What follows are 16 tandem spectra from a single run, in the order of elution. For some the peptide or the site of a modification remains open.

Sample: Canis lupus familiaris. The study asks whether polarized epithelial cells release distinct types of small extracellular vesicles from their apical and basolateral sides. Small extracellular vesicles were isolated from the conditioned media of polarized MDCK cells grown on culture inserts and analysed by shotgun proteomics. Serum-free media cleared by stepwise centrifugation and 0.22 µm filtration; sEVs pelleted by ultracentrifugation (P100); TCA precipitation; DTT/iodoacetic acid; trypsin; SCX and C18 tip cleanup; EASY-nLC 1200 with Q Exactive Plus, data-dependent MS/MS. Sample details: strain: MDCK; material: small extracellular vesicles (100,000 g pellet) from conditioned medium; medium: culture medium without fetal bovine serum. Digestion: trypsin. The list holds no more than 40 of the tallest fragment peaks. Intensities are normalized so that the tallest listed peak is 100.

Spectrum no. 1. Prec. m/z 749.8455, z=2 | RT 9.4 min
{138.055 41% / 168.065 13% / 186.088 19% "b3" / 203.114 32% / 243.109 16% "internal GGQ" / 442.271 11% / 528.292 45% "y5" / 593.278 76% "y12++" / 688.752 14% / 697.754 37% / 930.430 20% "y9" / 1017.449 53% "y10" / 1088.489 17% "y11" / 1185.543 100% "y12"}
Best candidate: AGGQPASGGC[+57.0215]QPAGQR
Assignment confidence: 90%
Matched intensity: 70%

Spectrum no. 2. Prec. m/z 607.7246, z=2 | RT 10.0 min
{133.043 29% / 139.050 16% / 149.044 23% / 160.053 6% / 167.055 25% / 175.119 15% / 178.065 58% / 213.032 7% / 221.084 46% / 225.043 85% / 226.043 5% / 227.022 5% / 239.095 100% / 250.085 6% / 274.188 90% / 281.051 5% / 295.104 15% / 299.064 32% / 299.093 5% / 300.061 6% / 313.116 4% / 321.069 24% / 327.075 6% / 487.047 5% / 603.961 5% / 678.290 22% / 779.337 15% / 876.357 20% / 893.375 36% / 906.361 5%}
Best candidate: no confident match

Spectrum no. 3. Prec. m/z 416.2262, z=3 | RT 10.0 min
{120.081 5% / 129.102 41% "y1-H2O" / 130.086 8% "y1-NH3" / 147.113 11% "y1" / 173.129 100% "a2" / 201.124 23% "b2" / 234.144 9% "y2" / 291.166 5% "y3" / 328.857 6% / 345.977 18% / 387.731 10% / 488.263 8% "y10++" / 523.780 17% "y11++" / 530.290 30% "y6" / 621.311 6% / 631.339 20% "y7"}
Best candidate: SLASEKTPAAGSK
Assignment confidence: 99%
Matched intensity: 86%

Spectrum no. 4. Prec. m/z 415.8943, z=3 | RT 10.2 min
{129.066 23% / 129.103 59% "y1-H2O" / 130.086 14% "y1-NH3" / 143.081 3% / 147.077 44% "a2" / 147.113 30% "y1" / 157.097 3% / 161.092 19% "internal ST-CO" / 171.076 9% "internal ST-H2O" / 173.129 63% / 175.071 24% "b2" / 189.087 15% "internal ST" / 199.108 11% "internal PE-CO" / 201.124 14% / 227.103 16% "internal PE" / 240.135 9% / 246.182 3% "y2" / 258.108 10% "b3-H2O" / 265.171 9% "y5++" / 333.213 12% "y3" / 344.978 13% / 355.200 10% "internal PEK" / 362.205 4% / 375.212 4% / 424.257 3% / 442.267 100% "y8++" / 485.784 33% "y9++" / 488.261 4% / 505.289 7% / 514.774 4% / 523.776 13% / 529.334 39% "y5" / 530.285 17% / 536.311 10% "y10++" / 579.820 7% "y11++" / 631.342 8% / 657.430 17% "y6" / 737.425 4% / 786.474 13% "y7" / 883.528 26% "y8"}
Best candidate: SSTSPEKPVSVK
Assignment confidence: 99%
Matched intensity: 73%

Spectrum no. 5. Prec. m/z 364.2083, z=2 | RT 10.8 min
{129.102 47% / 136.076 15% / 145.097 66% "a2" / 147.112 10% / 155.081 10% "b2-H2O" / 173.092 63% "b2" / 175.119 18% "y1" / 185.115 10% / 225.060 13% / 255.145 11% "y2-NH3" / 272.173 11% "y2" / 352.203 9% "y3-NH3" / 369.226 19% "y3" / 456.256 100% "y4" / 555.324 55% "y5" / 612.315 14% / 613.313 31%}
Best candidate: TAVSPPR
Assignment confidence: 99%
Matched intensity: 72%

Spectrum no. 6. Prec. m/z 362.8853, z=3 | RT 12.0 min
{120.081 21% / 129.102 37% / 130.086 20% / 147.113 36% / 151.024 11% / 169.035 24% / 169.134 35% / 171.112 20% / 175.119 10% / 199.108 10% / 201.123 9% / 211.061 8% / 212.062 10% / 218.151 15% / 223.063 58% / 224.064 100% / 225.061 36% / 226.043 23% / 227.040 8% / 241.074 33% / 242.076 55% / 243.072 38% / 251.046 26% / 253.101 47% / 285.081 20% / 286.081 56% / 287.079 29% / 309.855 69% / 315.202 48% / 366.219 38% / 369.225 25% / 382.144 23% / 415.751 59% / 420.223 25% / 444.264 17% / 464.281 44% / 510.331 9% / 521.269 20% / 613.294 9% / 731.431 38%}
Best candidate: no peptide assigned

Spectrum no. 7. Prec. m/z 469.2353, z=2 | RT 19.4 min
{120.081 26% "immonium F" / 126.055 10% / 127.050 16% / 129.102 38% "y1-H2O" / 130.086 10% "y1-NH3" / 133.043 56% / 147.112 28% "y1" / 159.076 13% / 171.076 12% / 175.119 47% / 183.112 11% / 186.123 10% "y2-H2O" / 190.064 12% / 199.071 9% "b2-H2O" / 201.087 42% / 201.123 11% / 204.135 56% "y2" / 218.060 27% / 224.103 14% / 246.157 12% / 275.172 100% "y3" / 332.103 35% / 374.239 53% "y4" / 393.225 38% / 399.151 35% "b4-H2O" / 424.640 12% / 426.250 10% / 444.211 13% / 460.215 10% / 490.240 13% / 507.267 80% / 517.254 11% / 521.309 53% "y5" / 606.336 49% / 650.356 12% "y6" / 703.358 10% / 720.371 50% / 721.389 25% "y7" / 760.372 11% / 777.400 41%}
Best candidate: ESAEFVAGK
Assignment confidence: 99%
Matched intensity: 41%
Looks chimeric with: C[+57.0215]GNVNFAR (2+), giving y1 175.119, b2 218.060, y2 246.157, b3 332.103, y3 393.225, y4 507.267, y5 606.336, y7 777.400

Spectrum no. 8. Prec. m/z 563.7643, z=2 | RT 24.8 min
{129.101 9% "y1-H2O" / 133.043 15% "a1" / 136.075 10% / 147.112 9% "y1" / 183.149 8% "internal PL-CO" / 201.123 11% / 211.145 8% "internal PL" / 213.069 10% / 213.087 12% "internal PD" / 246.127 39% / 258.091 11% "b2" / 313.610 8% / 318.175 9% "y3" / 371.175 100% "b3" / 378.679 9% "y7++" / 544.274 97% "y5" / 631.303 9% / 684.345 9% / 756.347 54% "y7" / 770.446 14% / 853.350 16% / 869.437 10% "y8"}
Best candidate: C[+57.0215]PLPDPENGK
Assignment confidence: 99%
Matched intensity: 74%

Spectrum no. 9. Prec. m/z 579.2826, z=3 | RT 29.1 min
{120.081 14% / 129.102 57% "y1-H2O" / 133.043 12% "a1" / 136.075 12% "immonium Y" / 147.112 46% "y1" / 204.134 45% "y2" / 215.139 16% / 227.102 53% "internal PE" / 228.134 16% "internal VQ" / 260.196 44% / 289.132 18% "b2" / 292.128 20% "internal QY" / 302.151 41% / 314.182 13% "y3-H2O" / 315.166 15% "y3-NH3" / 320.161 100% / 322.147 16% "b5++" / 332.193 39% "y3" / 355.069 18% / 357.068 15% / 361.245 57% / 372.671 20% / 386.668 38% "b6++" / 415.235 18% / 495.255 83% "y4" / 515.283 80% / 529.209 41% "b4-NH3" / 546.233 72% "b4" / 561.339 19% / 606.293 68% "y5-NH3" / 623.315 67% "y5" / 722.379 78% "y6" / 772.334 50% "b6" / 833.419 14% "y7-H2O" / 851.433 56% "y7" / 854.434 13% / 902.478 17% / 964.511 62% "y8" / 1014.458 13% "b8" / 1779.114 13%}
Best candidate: C[+57.0215]KEQPELEVQYQGK
Assignment confidence: 99%
Matched intensity: 67%

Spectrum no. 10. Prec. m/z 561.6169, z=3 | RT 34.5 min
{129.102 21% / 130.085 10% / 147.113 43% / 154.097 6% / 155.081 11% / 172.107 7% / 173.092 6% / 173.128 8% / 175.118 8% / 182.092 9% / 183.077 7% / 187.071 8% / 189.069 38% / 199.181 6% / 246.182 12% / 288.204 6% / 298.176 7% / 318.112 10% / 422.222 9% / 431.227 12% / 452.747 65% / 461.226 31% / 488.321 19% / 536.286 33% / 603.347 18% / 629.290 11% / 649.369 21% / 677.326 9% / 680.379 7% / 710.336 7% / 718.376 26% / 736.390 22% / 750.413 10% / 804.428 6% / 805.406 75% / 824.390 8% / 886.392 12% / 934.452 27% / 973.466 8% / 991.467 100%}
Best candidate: unassigned
Several fragments fit a peptide of similar m/z: MGESDDSILR (2+), giving y1 175.118, b2 189.069, y2 288.204, b3 318.112, y4 488.321, y5 603.347, y6 718.376, y7 805.406, y8 934.452, y9 991.467

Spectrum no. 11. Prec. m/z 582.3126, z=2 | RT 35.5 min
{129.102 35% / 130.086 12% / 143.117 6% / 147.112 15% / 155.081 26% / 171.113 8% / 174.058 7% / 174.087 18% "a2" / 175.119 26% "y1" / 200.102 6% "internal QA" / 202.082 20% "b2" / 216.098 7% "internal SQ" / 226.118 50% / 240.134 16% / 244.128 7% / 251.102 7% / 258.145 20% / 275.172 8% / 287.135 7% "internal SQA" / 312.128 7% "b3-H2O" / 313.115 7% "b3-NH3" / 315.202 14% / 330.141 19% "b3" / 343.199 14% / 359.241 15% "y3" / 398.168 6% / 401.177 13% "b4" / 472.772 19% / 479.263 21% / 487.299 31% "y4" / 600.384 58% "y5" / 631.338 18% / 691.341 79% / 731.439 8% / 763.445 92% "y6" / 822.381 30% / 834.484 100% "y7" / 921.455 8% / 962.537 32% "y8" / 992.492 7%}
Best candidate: NSQAYIQAIR
Assignment confidence: 99%
Matched intensity: 51%
Looks chimeric with: ATAVMPDGQFK (2+), giving y1 147.112, b3 244.128, b4 343.199, y4 479.263, y6 691.341, y7 822.381, y8 921.455, y9 992.492

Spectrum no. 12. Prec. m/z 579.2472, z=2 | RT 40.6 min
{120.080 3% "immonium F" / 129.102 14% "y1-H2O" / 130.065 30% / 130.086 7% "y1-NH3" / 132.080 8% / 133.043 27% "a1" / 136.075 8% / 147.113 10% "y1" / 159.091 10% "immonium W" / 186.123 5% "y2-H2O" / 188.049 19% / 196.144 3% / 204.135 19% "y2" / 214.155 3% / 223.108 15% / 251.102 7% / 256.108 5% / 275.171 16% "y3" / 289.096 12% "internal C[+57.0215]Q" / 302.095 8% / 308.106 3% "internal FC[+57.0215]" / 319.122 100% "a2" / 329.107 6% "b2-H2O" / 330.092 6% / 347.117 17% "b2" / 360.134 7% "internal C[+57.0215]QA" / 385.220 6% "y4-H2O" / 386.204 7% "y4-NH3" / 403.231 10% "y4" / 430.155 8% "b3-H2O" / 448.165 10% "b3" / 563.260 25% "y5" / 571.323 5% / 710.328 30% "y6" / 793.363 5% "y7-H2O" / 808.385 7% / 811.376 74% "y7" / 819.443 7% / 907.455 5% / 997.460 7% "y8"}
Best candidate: C[+57.0215]WTFC[+57.0215]QAGK
Assignment confidence: 99%
Matched intensity: 76%; Source protein: Endothelin-1 (EDN1, P13206); Residues: 120-128

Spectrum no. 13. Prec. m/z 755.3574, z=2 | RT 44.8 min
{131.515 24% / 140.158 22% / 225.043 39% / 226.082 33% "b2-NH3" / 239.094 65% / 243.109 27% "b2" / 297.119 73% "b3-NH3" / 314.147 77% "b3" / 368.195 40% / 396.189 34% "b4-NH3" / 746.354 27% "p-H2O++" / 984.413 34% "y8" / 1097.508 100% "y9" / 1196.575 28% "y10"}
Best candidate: QNAVLTEETDDFK
Assignment confidence: 90%
Matched intensity: 70%

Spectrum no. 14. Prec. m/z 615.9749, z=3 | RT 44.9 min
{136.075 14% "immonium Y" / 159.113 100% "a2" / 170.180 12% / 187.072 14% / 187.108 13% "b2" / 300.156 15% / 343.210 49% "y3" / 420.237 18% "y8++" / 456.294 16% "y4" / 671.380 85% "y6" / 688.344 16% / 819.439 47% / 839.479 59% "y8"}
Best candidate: SVTDYAQQNPASQLPAR
Assignment confidence: 90%
Matched intensity: 77%; Source protein: Unconventional myosin-VI (MYO6, A0A8P0T9C5); Residues: 1142-1158

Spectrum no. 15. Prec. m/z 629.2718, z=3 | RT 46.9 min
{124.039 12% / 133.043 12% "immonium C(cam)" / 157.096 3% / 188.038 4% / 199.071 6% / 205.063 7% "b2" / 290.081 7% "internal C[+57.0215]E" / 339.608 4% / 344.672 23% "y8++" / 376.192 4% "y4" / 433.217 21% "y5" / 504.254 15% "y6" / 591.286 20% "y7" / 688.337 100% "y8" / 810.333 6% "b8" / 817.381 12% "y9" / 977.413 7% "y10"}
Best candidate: GM[+15.9949]LC[+57.0215]GFGAVC[+57.0215]EPSAGGSGR
Assignment confidence: 99%
Matched intensity: 89%

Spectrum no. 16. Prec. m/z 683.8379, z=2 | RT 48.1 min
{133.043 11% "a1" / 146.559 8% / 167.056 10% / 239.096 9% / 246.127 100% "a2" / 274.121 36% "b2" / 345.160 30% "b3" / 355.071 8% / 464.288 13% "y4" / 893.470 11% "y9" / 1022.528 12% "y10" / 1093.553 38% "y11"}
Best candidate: C[+57.0215]LAESAGDVAFVK
Assignment confidence: 90%
Matched intensity: 87%